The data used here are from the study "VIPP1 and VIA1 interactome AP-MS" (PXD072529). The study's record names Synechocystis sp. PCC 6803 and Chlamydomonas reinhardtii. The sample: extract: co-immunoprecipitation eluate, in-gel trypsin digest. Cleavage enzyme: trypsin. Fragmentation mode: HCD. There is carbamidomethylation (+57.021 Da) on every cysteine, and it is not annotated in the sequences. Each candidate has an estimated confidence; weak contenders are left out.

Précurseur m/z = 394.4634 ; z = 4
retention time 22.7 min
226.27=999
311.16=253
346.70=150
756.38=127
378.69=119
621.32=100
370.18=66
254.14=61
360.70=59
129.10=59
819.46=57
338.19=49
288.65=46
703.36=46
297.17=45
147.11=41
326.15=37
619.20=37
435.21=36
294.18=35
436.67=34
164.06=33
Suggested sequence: VRHNNVVPNNHFK
Chance of being right: 0.99
Theoretical neutral mass: 1573.8226 Da
Precursor mass error: +1.2 ppm
Intensity explained: 41%
Backbone bonds with an ion: 6 of 12
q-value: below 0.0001
From protein: 60S ribosomal protein L13 (CHLRE_14g630100v5, A8IUV7)
Fragment ions: 129.10 [y1-18] | 147.11 [y1] | 254.14 [b4^2] | 294.18 [y2] | 311.16 [b5^2] | 360.70 [b6^2] | 370.18 [y6-17^2] | 378.69 [y6^2] | 621.32 [b5] | 703.36 [b6-17] | 756.38 [y6] | 819.46 [b7]